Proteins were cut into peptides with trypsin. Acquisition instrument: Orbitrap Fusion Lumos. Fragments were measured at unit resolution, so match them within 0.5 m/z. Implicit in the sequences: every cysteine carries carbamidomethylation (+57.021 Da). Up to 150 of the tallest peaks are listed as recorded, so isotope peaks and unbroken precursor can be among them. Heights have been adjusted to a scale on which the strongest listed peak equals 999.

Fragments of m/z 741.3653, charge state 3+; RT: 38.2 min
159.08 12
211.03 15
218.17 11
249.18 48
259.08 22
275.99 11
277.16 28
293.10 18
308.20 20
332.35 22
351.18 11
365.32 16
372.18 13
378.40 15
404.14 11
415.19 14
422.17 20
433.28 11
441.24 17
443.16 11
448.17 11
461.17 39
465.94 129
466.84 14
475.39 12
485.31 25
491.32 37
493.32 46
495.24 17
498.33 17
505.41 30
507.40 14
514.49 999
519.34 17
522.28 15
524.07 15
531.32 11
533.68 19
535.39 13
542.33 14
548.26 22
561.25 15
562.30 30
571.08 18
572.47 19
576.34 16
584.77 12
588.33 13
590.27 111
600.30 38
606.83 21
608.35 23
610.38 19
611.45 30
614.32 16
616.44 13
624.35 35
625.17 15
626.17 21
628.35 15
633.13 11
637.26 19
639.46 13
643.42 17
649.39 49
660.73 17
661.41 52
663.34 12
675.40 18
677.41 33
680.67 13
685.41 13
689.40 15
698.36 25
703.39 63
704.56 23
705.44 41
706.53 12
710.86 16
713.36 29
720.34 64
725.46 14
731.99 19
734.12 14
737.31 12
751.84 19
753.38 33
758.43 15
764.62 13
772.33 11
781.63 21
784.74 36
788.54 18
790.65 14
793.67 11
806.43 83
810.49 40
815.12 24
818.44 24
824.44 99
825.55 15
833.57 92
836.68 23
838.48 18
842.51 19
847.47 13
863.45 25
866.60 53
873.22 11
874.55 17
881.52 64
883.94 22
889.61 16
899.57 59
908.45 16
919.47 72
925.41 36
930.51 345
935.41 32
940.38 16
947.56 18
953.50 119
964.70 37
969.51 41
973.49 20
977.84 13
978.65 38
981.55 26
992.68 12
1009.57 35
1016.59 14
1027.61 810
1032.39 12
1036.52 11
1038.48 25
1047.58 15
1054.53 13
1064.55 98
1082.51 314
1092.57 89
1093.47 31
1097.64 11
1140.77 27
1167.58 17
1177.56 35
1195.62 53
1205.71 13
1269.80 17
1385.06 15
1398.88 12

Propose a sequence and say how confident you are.
YITDPAYEEIPPLASASWAK
Est. probability: 0.90

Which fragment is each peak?
514.49  y10++
1027.61  y10
930.51  y9
1082.51  b9
465.94  y9++
953.50  b8
590.27  b5
824.44  b7
1064.55  b9-H2O
833.57  y8
806.43  b7-H2O
720.34  y7
703.39  y7-NH3
1195.62  b10
866.60  b16++
661.41  b6
649.39  y6
249.18  a2
493.32  b4
491.32  y4
1009.57  y10-H2O
1177.56  b10-H2O
935.41  b8-H2O
277.16  b2
1140.77  y11
704.56  y7-NH3 13C
781.63  y14++
973.49  y18++
825.55  b7 13C

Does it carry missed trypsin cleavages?
No, none.

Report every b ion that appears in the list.
b2, b4, b5, b6, b7, b8, b9, b10 and b16.